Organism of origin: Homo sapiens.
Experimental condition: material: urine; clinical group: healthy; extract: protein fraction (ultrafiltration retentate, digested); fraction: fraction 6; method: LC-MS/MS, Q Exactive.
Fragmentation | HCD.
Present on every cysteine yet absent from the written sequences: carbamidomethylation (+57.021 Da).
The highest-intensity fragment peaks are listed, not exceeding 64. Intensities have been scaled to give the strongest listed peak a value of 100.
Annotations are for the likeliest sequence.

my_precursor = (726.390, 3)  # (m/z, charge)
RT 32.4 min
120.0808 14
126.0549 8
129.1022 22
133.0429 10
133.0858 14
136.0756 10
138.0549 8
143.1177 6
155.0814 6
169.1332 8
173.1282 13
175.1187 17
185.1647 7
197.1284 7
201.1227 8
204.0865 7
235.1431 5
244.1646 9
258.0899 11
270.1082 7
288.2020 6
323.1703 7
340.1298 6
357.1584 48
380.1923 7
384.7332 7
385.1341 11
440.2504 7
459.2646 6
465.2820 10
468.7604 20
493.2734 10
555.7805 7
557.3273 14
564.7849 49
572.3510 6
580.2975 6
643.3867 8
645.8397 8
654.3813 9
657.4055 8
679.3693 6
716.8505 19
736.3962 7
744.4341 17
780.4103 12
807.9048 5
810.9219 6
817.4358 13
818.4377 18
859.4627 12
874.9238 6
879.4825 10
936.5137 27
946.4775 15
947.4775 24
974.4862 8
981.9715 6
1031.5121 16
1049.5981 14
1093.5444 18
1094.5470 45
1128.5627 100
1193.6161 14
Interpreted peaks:
- y1, 175.1187
- y2, 288.2020
- y4, 459.2646
- y5, 572.3510
- y6, 643.3867
- y7, 744.4341
- y8, 859.4627
- y9, 974.4862
- y10, 1031.5121
- y11, 1128.5627
- y11²⁺, 564.7849
- y16²⁺, 810.9219
- b2, 201.1227
- b5, 557.3273
- b6, 654.3813
- b8²⁺, 440.2504
- b9, 936.5137
- b9²⁺, 468.7604
- b10, 1049.5981
- y11-H2O²⁺, 555.7805
- a2, 173.1282
- int. PG, 155.0814
- int. PGD, 270.1082
- int. PPQ, 323.1703
- int. PPQG, 380.1923
- int. PGDD, 385.1341
- int. PPQGI, 493.2734
Rank 1: SLKVEPPQGIPGDDTALNGIR
ID confidence: 0.99
Formula: C94H157N27O32
Monoisotopic mass: 2176.1488 Da
Explained intensity: 48%
Source protein: Vitelline membrane outer layer protein 1 homolog (VMO1, Q7Z5L0)
Neutral mass: 2176.148 Da
Stretches of unproven order: S1-L2, K3-E5, P7-Q8, N18-G19
Looks chimeric with: CPVFECGNVVLR/2 at m/z 725.35, with b2 258.0899, b3 357.1584, y6 657.4055, y7 817.4358, y8 946.4775, y9 1093.5444